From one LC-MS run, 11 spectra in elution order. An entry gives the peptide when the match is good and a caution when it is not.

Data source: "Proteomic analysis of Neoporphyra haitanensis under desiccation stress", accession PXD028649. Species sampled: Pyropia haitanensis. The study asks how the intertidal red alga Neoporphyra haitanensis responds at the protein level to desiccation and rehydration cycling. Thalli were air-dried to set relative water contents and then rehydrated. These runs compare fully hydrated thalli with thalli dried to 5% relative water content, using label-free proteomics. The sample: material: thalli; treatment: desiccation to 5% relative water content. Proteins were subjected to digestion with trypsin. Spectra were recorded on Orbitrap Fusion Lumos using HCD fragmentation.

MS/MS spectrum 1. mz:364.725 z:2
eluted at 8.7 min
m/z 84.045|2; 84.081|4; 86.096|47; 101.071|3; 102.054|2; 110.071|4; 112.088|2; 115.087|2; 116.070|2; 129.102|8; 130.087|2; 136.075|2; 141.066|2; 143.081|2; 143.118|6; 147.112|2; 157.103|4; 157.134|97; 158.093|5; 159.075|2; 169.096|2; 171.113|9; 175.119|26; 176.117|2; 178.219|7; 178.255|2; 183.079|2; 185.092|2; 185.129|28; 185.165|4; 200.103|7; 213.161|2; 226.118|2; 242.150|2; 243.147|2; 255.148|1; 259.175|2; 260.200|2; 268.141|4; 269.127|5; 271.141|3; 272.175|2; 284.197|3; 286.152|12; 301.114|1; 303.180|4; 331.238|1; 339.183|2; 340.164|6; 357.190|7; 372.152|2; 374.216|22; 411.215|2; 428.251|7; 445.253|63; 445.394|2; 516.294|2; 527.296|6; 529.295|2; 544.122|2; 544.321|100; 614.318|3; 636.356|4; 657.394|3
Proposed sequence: AIVAAQR - 0.95
Elemental formula: C31H57N11O9
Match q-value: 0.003
Fragment assignments:
Q-17 immonium	84.045
L/I immonium	86.096
Q immonium	101.071
R-17 immonium	112.088
internal-AA-28	115.087
internal-AA	143.081
internal-VA-28	143.118
a2	157.134
y1-17	158.093
internal-VA	171.113
y1	175.119
b2	185.129
internal-IV-28	185.165
internal-AQ	200.103
internal-IV	213.161
internal-VAA	242.150
internal-AAQ	271.141
b3	284.197
y2-17	286.152
y2	303.180
y3-17	357.190
y3	374.216
y4	445.253
y5-17	527.296
y5	544.321

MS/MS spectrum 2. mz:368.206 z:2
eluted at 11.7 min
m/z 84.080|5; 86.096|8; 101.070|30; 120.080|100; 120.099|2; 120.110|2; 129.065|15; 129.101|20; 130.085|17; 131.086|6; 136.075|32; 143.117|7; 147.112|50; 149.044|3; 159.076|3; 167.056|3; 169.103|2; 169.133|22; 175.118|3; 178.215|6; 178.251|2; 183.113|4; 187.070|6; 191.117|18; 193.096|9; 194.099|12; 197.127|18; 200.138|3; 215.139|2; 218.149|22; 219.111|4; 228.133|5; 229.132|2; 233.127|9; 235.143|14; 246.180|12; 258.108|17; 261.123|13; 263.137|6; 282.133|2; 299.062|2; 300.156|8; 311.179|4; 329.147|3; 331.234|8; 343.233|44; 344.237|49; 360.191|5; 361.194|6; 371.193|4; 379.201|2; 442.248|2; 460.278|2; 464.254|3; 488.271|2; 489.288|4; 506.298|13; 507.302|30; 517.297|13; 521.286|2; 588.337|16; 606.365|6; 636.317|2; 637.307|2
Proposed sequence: FAGEIAK - 0.95
Elemental formula: C34H54N8O10
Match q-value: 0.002
Fragment assignments:
K-17 immonium	84.080
L/I immonium	86.096
F immonium	120.080
y1-18	129.101
y1-17	130.085
y1	147.112
a2	191.117
y2-18	200.138
y2	218.149
b2	219.111
internal-AGE	258.108
internal-GEI	300.156
y3	331.234
internal-AGEI	371.193
y4	460.278
y5	517.297
y6	588.337

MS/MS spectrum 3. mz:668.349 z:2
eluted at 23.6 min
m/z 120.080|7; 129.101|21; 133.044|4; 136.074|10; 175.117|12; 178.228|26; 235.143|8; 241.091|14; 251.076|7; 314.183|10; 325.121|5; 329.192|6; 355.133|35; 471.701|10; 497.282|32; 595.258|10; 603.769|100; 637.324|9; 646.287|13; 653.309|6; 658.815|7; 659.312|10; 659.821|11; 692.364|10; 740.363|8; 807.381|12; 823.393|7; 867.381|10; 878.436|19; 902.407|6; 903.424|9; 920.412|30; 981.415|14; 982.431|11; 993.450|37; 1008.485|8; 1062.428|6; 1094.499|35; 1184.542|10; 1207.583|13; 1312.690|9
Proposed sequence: KLLNDDYIADR - 0.98
Elemental formula: C58H94N16O20
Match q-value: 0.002
Fragment assignments:
Y immonium	136.074
y1	175.117
y5	637.324
y7	867.381
y8	981.415
y9	1094.499
y10	1207.583

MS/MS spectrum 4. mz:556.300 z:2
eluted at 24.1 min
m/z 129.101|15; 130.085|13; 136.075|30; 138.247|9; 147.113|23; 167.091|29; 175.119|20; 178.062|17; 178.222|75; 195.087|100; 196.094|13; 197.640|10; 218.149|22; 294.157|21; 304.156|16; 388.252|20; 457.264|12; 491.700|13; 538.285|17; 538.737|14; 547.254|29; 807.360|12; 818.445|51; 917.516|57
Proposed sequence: GHVDAMIGLAK - 0.90
Elemental formula: C48H82N14O14S
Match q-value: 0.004
Fragment assignments:
y1-18	129.101
y1-17	130.085
y1	147.113
a2	167.091
b2	195.087
y2	218.149
b3	294.157
y4	388.252
y8	818.445
y9	917.516

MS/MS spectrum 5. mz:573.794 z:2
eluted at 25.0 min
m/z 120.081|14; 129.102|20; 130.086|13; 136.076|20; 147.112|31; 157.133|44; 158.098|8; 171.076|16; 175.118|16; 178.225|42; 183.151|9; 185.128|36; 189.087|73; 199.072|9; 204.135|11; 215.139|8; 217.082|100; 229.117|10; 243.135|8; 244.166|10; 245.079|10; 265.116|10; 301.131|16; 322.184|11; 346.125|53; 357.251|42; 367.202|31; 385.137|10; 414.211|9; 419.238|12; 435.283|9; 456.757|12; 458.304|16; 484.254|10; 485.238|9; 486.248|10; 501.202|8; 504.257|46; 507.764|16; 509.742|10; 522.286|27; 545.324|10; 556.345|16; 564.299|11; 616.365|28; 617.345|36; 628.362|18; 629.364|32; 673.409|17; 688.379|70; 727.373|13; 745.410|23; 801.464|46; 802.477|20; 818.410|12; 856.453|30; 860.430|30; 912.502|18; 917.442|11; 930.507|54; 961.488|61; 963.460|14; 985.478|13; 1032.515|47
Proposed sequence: none found

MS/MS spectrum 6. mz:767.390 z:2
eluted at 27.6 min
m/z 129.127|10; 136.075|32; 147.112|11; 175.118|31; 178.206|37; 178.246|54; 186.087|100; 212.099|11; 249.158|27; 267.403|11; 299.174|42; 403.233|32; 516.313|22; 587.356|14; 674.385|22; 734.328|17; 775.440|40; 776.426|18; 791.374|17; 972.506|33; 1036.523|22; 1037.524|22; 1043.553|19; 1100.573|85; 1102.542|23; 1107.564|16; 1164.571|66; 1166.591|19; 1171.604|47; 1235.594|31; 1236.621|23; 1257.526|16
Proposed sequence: not identified

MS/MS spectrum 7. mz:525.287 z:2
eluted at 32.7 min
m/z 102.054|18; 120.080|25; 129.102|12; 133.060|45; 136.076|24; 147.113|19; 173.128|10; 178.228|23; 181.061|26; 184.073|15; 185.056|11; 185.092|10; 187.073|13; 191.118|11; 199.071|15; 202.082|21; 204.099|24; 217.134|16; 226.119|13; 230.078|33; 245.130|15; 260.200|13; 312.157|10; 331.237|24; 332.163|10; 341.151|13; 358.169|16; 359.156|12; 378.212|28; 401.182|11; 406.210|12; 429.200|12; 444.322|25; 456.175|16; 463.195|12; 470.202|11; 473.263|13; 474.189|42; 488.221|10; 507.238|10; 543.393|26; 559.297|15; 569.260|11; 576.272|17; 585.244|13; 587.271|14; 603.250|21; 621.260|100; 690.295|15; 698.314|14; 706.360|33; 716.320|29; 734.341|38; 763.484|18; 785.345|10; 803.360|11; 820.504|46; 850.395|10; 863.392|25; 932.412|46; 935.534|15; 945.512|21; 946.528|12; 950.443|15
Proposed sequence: NDGGYVLALK - 0.98
Elemental formula: C47H76N12O15
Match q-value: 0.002
Fragment assignments:
Y immonium	136.076
y1	147.113
a2	202.082
b2	230.078
y2	260.200
y3	331.237
y4	444.322
y5	543.393
y7	763.484
y8	820.504
y9	935.534

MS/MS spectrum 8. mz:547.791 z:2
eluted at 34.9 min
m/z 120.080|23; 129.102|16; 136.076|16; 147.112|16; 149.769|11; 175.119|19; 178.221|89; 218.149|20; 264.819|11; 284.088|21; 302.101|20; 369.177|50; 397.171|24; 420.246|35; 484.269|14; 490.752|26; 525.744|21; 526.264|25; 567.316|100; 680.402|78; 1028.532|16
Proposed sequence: EGDLLFTTAK - 0.99
Elemental formula: C49H79N11O17
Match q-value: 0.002
Fragment assignments:
F immonium	120.080
y1-18	129.102
y1	147.112
y2	218.149
b3-18	284.088
b3	302.101
b4-18	397.171
y4	420.246
y5	567.316
y6	680.402

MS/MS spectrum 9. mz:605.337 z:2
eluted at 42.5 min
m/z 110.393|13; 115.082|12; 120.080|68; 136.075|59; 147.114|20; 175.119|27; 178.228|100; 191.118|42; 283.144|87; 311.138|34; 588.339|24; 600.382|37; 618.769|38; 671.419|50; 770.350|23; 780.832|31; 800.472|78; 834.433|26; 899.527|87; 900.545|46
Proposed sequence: YFVEAGAIALR - 0.95
Elemental formula: C57H88N14O15
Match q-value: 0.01
Fragment assignments:
F immonium	120.080
Y immonium	136.075
y1	175.119
a2	283.144
b2	311.138
y6	600.382
y7	671.419
y9	899.527

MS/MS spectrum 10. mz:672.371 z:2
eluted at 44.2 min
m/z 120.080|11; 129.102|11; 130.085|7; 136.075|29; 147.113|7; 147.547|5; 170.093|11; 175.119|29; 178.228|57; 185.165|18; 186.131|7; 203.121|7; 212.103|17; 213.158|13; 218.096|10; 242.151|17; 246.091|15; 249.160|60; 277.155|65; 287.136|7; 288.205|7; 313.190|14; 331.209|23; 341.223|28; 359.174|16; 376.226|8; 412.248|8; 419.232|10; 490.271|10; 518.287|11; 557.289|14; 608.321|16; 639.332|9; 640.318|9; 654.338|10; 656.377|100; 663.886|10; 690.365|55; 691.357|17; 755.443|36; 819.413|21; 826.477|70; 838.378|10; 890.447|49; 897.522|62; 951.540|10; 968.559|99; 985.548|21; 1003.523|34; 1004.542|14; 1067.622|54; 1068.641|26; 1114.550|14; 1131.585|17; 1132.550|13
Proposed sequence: VIQLAEPFDGVR - 0.98
Elemental formula: C61H98N16O18
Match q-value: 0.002
Fragment assignments:
F immonium	120.080
y1	175.119
a2	185.165
b2	213.158
internal-QLA	313.190
y3	331.209
b3	341.223
y10-18^2	557.289
y6	690.365
y7	819.413
y8	890.447
y9	1003.523
y10-17	1114.550
y10	1131.585

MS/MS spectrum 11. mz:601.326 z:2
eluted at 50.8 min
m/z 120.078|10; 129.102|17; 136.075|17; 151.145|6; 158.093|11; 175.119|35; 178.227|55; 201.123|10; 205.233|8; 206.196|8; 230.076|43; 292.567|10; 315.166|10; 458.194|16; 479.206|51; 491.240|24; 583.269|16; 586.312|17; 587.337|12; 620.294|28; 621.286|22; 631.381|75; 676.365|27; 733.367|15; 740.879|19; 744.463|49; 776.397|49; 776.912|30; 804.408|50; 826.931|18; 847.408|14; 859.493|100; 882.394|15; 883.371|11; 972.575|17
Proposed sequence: GGDLDITELIR - 0.95
Elemental formula: C51H88N14O19
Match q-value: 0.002
Fragment assignments:
y1-17	158.093
y1	175.119
b3	230.076
b5	458.194
y5	631.381
y6	744.463
y7	859.493
y8	972.575